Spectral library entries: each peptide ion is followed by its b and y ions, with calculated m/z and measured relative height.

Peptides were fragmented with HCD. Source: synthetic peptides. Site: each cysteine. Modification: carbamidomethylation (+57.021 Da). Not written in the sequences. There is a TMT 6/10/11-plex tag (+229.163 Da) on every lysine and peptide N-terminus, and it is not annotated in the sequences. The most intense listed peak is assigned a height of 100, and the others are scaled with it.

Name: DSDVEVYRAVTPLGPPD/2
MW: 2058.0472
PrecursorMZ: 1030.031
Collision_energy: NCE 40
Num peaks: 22
231.098 85 y2+
328.150 100 y3+
345.197 36 b1+
385.172 20 y4+
432.229 8 b2+
498.256 4 y5+
547.256 84 b3+
595.309 11 y6+
597.304 16 b8++
632.822 6 b9++
646.325 23 b4+
696.356 4 y7+
732.880 5 b11++
775.367 63 b5+
781.407 4 b12++
837.949 5 b13++
866.462 8 y9+
874.436 42 b6+
1037.499 11 b7+
1185.626 7 y11+
1284.695 6 y12+
1512.806 9 y14+

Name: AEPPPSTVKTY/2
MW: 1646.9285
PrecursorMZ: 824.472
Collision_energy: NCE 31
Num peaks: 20
301.207 19 b1+
430.250 99 b2+
512.797 3 y7++
527.303 13 b3+
561.324 21 y8++
609.850 34 y9++
624.355 2 b4+
640.387 12 y3+
683.411 15 b9++
733.935 13 b10++
739.455 5 y4+
808.440 2 b6+
840.503 5 y5+
909.488 2 b7+
927.535 4 y6+
1008.556 5 b8+
1024.588 22 y7+
1121.640 31 y8+
1218.693 100 y9+
1347.736 8 y10+

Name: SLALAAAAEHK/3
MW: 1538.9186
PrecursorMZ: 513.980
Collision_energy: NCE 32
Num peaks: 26
257.171 95 y2++
317.202 3 b1+
321.692 18 y3++
357.211 33 y4++
376.276 76 y1+
392.729 22 y5++
428.248 12 y6++
430.286 6 b2+
463.766 5 y7++
501.323 32 b3+
513.335 100 y2+
520.309 2 y8++
555.827 1 y9++
582.832 10 b10++
612.369 1 y10++
614.407 60 b4+
642.377 48 y3+
685.445 83 b5+
713.414 38 y4+
756.482 60 b6+
784.451 20 y5+
827.519 38 b7+
855.489 9 y6+
898.556 23 b8+
926.526 5 y7+
1027.599 27 b9+

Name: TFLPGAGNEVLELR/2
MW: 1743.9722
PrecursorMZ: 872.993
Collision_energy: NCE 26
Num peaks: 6
288.203 2 y2+
331.218 1 b1+
478.286 2 b2+
591.370 7 b3+
873.503 100 b7+
1154.616 5 y11+

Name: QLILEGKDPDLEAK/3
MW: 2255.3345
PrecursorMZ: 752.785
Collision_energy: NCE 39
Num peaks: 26
358.229 29 b1+
376.276 14 y1+
447.313 19 y2+
471.313 26 b2+
576.355 8 y3+
584.397 19 b3+
620.905 6 b7++
678.419 100 b8++
687.406 2 y8++
689.440 30 y4+
697.481 9 b4+
715.916 14 y9++
780.438 5 y10++
784.458 26 b10++
804.466 2 y5+
826.524 10 b5+
836.980 9 y11++
841.000 2 b11++
883.545 3 b6+
893.522 7 y12++
901.519 53 y6+
905.522 5 b12++
941.040 2 b13++
950.064 8 y13++
1016.546 3 y7+
1355.830 2 b8+

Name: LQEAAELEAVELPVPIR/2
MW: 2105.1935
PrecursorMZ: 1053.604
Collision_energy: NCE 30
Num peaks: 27
175.119 30 y1+
343.254 100 b1+
385.256 26 y3+
471.313 34 b2+
581.377 35 y5+
600.355 57 b3+
671.393 37 b4+
694.461 81 y6+
742.430 33 b5+
823.504 26 y7+
871.472 55 b6+
922.572 18 y8+
984.556 33 b7+
993.609 50 y9+
1113.599 50 b8+
1122.652 25 y10+
1184.636 38 b9+
1235.736 51 y11+
1283.704 36 b10+
1364.778 26 y12+
1412.747 84 b11+
1435.816 46 y13+
1506.853 40 y14+
1525.831 30 b12+
1635.895 32 y15+
1763.954 50 y16+
1932.089 12 b16+